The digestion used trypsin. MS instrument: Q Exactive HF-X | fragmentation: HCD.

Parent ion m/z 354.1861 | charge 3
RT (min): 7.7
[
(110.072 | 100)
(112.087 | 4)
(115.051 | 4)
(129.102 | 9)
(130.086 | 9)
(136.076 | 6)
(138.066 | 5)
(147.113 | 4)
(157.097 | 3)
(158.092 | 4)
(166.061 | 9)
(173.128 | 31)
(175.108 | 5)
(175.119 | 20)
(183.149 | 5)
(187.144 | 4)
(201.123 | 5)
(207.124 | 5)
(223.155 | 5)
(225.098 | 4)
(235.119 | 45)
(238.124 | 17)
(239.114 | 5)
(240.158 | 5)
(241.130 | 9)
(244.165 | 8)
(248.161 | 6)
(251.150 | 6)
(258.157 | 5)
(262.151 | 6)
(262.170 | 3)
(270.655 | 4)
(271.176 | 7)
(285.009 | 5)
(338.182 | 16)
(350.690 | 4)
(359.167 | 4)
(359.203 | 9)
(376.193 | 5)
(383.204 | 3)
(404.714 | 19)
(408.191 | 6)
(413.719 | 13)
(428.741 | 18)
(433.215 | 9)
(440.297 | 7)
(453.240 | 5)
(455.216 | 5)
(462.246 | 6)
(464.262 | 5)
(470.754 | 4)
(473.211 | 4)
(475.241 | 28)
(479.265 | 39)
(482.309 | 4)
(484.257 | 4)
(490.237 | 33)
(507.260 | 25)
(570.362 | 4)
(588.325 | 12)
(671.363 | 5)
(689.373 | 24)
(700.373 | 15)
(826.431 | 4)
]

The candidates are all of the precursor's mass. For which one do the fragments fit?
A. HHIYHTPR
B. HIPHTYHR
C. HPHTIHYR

Choice C (HPHTIHYR). Matched b and y ions per candidate: 3 for A, 5 for B and 10 for C.

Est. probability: 99%
What each peak is:
110.072,H immonium
112.087,R-NH3 immonium
136.076,Y immonium
158.092,y1-NH3
175.119,y1
207.124,a2
223.155,IH-CO internal
235.119,b2
238.124,y3++
239.114,HT internal
251.150,IH internal
338.182,y2
404.714,y6-H2O++
413.719,y6++
453.240,y7-H2O++
455.216,b4-H2O
462.246,y7++
475.241,y3
588.325,y4
671.363,y5-H2O
689.373,y5
826.431,y6